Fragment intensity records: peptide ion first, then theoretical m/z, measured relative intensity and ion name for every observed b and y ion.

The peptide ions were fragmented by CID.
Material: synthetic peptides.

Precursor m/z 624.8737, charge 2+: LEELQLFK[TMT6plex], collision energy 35
243.134	40	b2
372.177	150	b3
376.276	689	y1
382.747	20	y4²⁺
439.289	40	y5²⁺
485.261	200	b4
503.810	100	y6²⁺
523.344	999	y2
568.332	20	y7²⁺
613.319	350	b5
636.428	500	y3
726.403	639	b6
764.487	260	y4
873.472	370	b7
877.571	40	y5
1006.613	40	y6

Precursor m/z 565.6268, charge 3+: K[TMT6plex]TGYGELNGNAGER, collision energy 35
175.119	82	y1
230.160	82	b2²⁺
304.162	65	y2
340.202	49	b4²⁺
359.167	82	y7²⁺
361.183	246	y3
368.713	82	b5²⁺
415.709	246	y8²⁺
432.220	213	y4
433.234	622	b6²⁺
459.313	164	b2
480.231	540	y9²⁺
489.777	950	b7²⁺
508.741	197	y10²⁺
516.334	246	b3
546.263	393	y5
546.798	999	b8²⁺
575.309	147	b9²⁺
590.273	115	y11²⁺
603.284	688	y6
618.784	82	y12²⁺
632.330	229	b10²⁺
667.849	360	b11²⁺
669.308	131	y13²⁺
679.398	279	b4
696.359	115	b12²⁺
717.327	934	y7
736.419	82	b5
760.881	246	b13²⁺
830.411	197	y8
865.462	246	b6
959.454	16	y9
978.546	33	b7
1016.476	33	y10

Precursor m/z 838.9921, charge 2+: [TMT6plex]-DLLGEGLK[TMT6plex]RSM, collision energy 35
345.197	140	b1
458.281	70	b2
460.781	40	y6²⁺
553.813	10	y8²⁺
571.365	80	b3
610.355	50	y9²⁺
628.387	40	b4
642.900	30	b8²⁺
666.897	999	y10²⁺
720.951	100	b9²⁺
750.449	110	y4
757.429	200	b5
764.467	200	b10²⁺
814.451	20	b6
863.533	20	y5
920.555	250	y6
927.535	40	b7
1049.598	30	y7
1106.619	140	y8
1219.703	70	y9
1284.793	10	b8
1332.787	90	y10

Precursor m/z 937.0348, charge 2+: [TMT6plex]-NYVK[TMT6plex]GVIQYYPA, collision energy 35
344.213	10	b1
350.171	10	y3
507.276	20	b2
560.350	71	b6²⁺
606.345	20	b3
616.892	61	b7²⁺
641.293	31	y5
680.921	265	b8²⁺
683.900	10	y10²⁺
754.377	31	y6
762.453	938	b9²⁺
765.432	41	y11²⁺
843.985	999	b10²⁺
853.445	20	y7
892.511	61	b11²⁺
910.467	31	y8
963.603	31	b4
1020.624	10	b5
1119.693	51	b6
1232.777	102	b7
1267.725	10	y9
1360.835	20	b8
1523.899	20	b9
1529.857	20	y11
1686.962	20	b10

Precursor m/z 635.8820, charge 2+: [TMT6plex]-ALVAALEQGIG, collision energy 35
503.246	182	y5
513.360	272	b3
584.397	999	b4
616.330	91	y6
655.434	91	b5
768.518	363	b6
897.561	272	b7
1025.619	91	b8
1082.641	272	b9

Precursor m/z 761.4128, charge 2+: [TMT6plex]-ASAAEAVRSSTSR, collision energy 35
262.151	42	y2
301.207	83	b1
363.199	42	y3
388.239	104	b2
432.238	83	y8²⁺
450.231	62	y4
459.276	187	b3
493.285	62	b8²⁺
530.314	166	b4
532.278	21	y10²⁺
537.263	291	y5
567.797	42	y11²⁺
580.317	21	b10²⁺
611.313	62	y12²⁺
630.841	146	b11²⁺
659.356	833	b5
674.357	728	b12²⁺
693.364	104	y6
730.393	999	b6
792.432	42	y7
829.462	146	b7
863.469	437	y8
985.563	187	b8
992.512	62	y9
1063.549	42	y10
1134.586	62	y11
1221.618	42	y12
1260.675	42	b11
1347.707	229	b12

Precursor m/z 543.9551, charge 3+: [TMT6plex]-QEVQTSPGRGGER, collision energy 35
175.119	130	y1
358.229	50	b1
364.694	30	y7²⁺
418.204	70	y4
458.733	70	y9²⁺
487.271	260	b2
522.763	260	y10²⁺
572.297	250	y11²⁺
586.340	170	b3
606.830	70	b9²⁺
631.327	20	y6
636.818	110	y12²⁺
663.852	70	b11²⁺
714.398	320	b4
728.380	999	y7
815.412	30	y8
902.478	50	b6

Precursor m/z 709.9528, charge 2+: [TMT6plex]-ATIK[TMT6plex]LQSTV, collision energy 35
301.207	80	b1
402.255	90	b2
436.802	230	b4²⁺
493.344	300	b5²⁺
515.339	60	b3
557.373	999	b6²⁺
600.889	679	b7²⁺
651.413	440	b8²⁺
872.597	70	b4
904.567	160	y6
985.681	50	b5
1017.651	100	y7
1113.740	30	b6
1118.698	160	y8

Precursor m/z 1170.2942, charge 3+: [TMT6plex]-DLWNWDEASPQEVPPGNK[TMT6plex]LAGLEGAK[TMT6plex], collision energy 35
345.197	10	b1
376.276	20	y1
458.281	20	b2
504.334	60	y3
633.377	30	y4
644.361	40	b3
672.934	20	y9²⁺
729.956	20	y10²⁺
746.461	10	y5
758.403	130	b4
803.482	70	y6
806.993	50	y12²⁺
855.519	999	y13²⁺
874.520	60	y7
905.054	170	y14²⁺
944.483	70	b5
969.575	40	y15²⁺
987.604	40	y8
1059.510	190	b6
1082.130	380	y17²⁺
1125.646	120	y18²⁺
1188.552	90	b7
1225.686	160	y20²⁺
1259.589	140	b8
1261.639	40	b18²⁺
1283.200	30	y21²⁺
1318.182	50	b19²⁺
1344.861	20	y9
1346.621	360	b9
1353.700	60	b20²⁺
1376.240	40	y22²⁺
1382.211	10	b21²⁺
1433.261	70	y23²⁺
1438.753	50	b22²⁺
1458.904	10	y10
1503.274	60	b23²⁺
1515.926	50	y11
1526.301	60	y24²⁺
1531.785	10	b24²⁺
1571.733	30	b11
1582.843	80	y25²⁺
1612.979	70	y12
1700.775	100	b12
1710.031	440	y13
1799.844	400	b13
1809.100	20	y14

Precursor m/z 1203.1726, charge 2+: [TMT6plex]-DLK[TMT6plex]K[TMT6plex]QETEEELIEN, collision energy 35
345.197	10	b1
765.977	40	b7²⁺
815.539	40	b3
830.498	150	b8²⁺
895.019	190	b9²⁺
959.540	789	b10²⁺
974.536	10	y12²⁺
1016.082	999	b11²⁺
1031.078	110	y13²⁺
1072.625	839	b12²⁺
1137.146	549	b13²⁺
1172.797	80	b4
1300.856	30	b5
1429.898	40	b6
1590.806	10	y11
1659.988	10	b8

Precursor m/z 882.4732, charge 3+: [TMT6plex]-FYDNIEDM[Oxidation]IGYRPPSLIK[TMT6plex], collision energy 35
376.276	400	y1
655.329	999	b3
760.447	999	y11²⁺
769.372	200	b4
786.529	400	y5
817.961	200	y12²⁺
996.045	799	y15²⁺
1011.498	200	b6
1126.525	999	b7
1135.572	400	b17²⁺

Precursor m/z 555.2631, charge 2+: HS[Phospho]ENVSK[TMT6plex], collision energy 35
305.065	170	b2
324.113	20	b5²⁺
338.713	20	y4²⁺
367.629	20	b6²⁺
376.276	290	y1
403.234	30	y5²⁺
434.107	130	b3
463.308	999	y2
486.734	50	y6²⁺
548.150	110	b4
562.376	210	y3
647.219	380	b5
676.419	250	y4
734.250	70	b6
805.462	290	y5
972.460	130	y6

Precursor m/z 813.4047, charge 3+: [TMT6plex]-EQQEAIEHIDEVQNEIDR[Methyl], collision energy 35
304.162	20	y2
359.213	40	b1
394.698	10	y6²⁺
417.246	50	y3
487.271	40	b2
546.288	50	y4
566.267	20	y9²⁺
597.801	819	b8²⁺
615.330	70	b3
622.810	20	y10²⁺
654.343	450	b9²⁺
660.331	180	y5
691.339	320	y11²⁺
711.857	390	b10²⁺
744.373	320	b4
755.860	100	y12²⁺
776.378	380	b11²⁺
788.390	240	y6
815.410	160	b5
825.912	230	b12²⁺
847.921	90	y14²⁺
887.458	270	y7
889.942	140	b13²⁺
912.442	30	y15²⁺
928.494	390	b6
946.963	100	b14²⁺
976.471	10	y16²⁺
1011.484	190	b15²⁺
1016.501	280	y8
1040.501	40	y17²⁺
1057.536	859	b7
1068.026	50	b16²⁺
1125.540	370	b17²⁺
1131.528	999	y9
1194.595	60	b8
1244.612	340	y10
1307.679	20	b9
1381.671	90	y11
1422.706	10	b10
1510.713	30	y12